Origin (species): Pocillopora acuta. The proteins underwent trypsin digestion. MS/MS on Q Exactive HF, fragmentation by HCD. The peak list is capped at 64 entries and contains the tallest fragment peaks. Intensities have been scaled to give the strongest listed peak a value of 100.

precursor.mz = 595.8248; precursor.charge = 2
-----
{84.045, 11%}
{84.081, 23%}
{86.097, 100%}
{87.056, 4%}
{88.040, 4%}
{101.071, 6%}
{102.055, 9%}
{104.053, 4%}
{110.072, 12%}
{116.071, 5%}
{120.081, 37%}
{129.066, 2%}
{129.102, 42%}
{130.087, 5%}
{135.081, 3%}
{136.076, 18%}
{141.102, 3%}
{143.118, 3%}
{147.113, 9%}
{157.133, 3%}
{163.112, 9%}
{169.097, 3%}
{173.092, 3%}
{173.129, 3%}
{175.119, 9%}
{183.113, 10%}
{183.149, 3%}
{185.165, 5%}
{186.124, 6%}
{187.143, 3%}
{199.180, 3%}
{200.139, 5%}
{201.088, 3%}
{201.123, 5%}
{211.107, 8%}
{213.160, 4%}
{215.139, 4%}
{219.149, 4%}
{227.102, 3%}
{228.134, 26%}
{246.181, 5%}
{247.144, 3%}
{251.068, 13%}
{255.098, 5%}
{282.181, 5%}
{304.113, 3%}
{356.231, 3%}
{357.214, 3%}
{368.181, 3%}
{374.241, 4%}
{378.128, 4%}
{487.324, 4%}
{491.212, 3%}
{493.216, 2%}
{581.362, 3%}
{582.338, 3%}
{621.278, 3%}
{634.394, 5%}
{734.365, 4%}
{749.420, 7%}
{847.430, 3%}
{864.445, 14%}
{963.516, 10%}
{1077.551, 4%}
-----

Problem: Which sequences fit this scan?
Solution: LNVDDFLQVK - 0.99

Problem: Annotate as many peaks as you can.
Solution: Q-NH3 immonium at 84.045; K-NH3 immonium at 84.081; L/I immonium at 86.097; N immonium at 87.056; D immonium at 88.040; Q immonium at 101.071; F immonium at 120.081; y1-H2O at 129.102; y1-NH3 at 130.087; y1 at 147.113; a2 at 200.139; b2-NH3 at 211.107; b2 at 228.134; y2 at 246.181; y3-H2O at 356.231; y3-NH3 at 357.214; y3 at 374.241; internal DDF at 378.128; y4 at 487.324; internal DDFL at 491.212; y5 at 634.394; y6 at 749.420; y7 at 864.445; y8 at 963.516; y9 at 1077.551

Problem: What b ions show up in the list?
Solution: b2.

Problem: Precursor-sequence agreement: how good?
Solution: The calculated value is m/z 595.8244, and the resulting error is +0.6 ppm.